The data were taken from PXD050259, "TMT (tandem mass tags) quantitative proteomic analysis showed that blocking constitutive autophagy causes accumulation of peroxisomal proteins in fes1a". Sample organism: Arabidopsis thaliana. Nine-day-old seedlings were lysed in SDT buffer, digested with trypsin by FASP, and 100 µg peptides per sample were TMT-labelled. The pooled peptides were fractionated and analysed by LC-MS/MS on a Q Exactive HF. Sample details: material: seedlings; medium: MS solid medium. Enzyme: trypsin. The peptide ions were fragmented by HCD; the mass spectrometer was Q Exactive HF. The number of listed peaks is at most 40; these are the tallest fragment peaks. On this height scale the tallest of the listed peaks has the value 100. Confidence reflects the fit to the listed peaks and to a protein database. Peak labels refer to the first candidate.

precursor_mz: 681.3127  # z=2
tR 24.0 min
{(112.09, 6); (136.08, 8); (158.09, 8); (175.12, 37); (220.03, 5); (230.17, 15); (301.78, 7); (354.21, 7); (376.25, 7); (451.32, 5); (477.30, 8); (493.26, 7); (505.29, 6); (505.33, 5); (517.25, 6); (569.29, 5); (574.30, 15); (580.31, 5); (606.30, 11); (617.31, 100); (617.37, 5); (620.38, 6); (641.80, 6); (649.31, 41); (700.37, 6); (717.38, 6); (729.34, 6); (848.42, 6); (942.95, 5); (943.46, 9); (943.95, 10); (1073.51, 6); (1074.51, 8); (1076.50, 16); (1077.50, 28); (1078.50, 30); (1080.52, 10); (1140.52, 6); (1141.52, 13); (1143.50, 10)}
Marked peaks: [(112.09, "imm(R-17)"), (158.09, "y1-17"), (175.12, "y1"), (376.25, "b1"), (477.30, "a2"), (505.29, "b2"), (517.25, "y5-64"), (649.31, "p-64^2"), (717.38, "b4-64")]
Likeliest peptide: [+304.2071]-AEM[+15.9949]EMM[+15.9949]AGR
Probability: 0.35
Next best: [+304.2071]-AEM[+15.9949]EM[+15.9949]MAGR (confidence 0.35); [+304.2071]-AEMEM[+15.9949]M[+15.9949]AGR (confidence 0.20)
Localization is not certain.
Measured neutral mass: 1360.611 Da